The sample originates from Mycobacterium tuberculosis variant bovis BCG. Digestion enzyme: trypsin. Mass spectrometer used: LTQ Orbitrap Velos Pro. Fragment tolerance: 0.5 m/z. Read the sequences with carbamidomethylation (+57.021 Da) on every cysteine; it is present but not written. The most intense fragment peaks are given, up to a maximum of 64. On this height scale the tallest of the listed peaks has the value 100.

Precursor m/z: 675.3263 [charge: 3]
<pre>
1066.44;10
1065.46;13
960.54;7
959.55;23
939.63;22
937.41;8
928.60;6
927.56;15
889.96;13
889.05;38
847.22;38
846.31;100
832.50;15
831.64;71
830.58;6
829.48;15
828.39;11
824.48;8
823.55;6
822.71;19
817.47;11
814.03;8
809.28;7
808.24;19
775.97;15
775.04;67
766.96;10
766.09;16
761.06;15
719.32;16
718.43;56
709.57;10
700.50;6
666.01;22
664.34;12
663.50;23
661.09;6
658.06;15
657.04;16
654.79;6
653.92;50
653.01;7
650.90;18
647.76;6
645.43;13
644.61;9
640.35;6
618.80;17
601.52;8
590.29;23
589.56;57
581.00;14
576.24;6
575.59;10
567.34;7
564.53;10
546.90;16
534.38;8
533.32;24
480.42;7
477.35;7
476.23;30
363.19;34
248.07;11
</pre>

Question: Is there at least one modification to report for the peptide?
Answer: No, nothing to report.

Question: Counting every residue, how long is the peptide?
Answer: 16 residues.

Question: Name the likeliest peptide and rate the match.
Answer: YHDTYQEQLQELIDTK, 0.99

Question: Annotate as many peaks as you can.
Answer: 248.07 -> y2 | 363.19 -> y3 | 476.23 -> y4 | 477.35 -> y4 M+1 | 480.42 -> y8²⁺ | 533.32 -> b8²⁺ | 581.00 -> b9-H2O²⁺ | 589.56 -> b9²⁺ or y5 | 653.92 -> b10²⁺ | 700.50 -> y6-H2O | 718.43 -> y6 | 719.32 -> y6 M+1 | 766.09 -> b12-H2O²⁺ | 775.04 -> b12²⁺ | 808.24 -> b6 | 809.28 -> b6 M+1 | 829.48 -> y7-NH3 | 830.58 -> y7-NH3 M+1 | 831.64 -> b13²⁺ | 846.31 -> y7 | 847.22 -> y7 M+1 | 889.05 -> b14²⁺ | 937.41 -> b7 | 939.63 -> b15²⁺ | 959.55 -> y8 | 960.54 -> y8 M+1 | 1065.46 -> b8 | 1066.44 -> b8 M+1